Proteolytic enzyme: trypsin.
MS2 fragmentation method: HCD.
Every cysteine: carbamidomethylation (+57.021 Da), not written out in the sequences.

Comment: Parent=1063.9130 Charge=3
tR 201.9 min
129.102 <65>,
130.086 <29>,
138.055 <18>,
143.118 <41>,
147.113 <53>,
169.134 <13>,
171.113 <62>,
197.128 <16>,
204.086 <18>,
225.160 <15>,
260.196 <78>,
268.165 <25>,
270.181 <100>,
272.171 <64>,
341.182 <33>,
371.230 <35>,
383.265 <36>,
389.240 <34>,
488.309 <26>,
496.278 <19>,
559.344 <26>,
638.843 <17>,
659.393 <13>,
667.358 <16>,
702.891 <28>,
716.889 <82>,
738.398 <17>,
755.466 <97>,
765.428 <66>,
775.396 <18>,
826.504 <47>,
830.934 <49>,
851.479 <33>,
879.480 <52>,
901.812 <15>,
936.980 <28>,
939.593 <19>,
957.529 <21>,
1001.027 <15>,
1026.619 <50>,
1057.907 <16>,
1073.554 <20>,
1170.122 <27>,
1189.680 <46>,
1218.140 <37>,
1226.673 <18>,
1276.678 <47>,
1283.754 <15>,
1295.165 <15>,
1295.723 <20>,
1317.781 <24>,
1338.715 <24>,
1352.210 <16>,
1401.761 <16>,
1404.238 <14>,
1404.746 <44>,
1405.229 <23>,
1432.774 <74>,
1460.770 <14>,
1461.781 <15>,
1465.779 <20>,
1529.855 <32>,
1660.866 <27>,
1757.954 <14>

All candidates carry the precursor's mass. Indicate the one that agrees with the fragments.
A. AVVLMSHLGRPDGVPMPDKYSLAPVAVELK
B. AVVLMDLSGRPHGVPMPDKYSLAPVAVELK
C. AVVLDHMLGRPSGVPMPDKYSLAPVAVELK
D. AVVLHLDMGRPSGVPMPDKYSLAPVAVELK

A, that is, AVVLMSHLGRPDGVPMPDKYSLAPVAVELK.

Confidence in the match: 99%
Peak annotations: 129.102 is y1-H2O, 130.086 is y1-NH3, 143.118 is a2, 147.113 is y1, 169.134 is VP-CO internal, 171.113 is b2, 197.128 is VP internal, 260.196 is y2, 268.165 is APV internal, 270.181 is b3, 341.182 is PDK internal, 371.230 is y3-H2O, 383.265 is b4, 389.240 is y3, 488.309 is y4, 496.278 is PVAVE internal, 559.344 is y5, 638.843 is b12 2+, 659.393 is y12 2+, 667.358 is b13 2+, 716.889 is b14 2+, 738.398 is b7, 755.466 is y7, 765.428 is b15 2+, 826.504 is y8, 830.934 is b16 2+, 851.479 is b8, 936.980 is b18 2+, 939.593 is y9, 957.529 is y18 2+, 1001.027 is b19 2+, 1026.619 is y10, 1057.907 is prec-H2O 3+, 1073.554 is b20-H2O 2+, 1170.122 is y22 2+, 1189.680 is y11, 1218.140 is b23 2+, 1226.673 is y23 2+, 1276.678 is b12, 1317.781 is y12, 1338.715 is y25 2+, 1404.238 is y26 2+, 1404.746 is y26 2+ M+1, 1432.774 is b14, 1460.770 is y27 2+, 1465.779 is b28 2+, 1660.866 is b16, 1757.954 is y16